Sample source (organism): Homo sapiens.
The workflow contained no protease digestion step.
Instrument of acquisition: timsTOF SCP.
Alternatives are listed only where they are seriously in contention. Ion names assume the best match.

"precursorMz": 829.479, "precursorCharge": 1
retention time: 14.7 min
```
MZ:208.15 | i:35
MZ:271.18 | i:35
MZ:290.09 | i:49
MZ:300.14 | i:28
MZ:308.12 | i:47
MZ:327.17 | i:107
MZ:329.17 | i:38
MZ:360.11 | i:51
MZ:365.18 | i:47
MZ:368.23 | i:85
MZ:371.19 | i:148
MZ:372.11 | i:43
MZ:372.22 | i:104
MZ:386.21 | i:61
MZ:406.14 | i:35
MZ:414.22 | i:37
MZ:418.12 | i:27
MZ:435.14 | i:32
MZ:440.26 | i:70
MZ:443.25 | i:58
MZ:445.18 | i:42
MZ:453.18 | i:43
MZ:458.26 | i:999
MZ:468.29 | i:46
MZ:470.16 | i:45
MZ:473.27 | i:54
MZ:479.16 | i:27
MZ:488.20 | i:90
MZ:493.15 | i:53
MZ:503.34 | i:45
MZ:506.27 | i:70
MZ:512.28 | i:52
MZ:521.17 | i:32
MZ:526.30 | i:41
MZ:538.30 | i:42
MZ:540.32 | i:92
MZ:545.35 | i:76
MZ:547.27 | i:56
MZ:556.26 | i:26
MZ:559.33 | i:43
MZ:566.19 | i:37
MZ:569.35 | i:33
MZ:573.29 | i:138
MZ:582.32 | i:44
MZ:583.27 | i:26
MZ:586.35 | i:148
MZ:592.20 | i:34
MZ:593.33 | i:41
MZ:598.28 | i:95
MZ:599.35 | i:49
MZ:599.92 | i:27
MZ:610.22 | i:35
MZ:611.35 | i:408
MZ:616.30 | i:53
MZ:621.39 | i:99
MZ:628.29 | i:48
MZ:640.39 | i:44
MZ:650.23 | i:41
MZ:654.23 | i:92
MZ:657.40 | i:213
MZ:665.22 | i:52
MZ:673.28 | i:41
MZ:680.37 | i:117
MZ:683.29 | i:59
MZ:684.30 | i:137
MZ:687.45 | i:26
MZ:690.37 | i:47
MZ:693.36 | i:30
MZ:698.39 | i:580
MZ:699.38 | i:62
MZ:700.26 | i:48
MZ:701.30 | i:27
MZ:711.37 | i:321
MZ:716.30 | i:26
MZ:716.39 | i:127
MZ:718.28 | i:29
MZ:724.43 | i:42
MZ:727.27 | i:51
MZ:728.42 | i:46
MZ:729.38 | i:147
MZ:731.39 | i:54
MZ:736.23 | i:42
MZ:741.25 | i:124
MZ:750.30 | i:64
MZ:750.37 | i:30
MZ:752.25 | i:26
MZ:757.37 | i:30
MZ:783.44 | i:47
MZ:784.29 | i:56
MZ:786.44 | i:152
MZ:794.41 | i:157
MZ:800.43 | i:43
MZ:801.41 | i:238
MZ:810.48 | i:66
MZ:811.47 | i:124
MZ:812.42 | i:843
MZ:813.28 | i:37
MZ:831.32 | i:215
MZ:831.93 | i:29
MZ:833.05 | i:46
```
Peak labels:
ion	m/z
y_5	458.26
y_6 +K	586.35
y_7 +A	657.40
y_8 +A	728.42
b_4	372.22
b_6 +PA	540.32
b_7 +A	611.35
b_8 +S	698.39
y_5-H2O	440.26
y_7-NH3	640.39
b_7-H2O	593.33
b_8-H2O	680.37
p-H2O	811.47
internal AAK	271.18
internal PAAS	327.17
internal AAKP	368.23
Call: TAAKPAASI, probability 99%
Elemental formula: C36H64N10O12; Matched intensity: 35%; Bond coverage: 7 of 8; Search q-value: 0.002; Source protein: BUB3-interacting and GLEBS motif-containing protein ZNF207 (ZNF207, O43670); Order taken from the database: P5-A6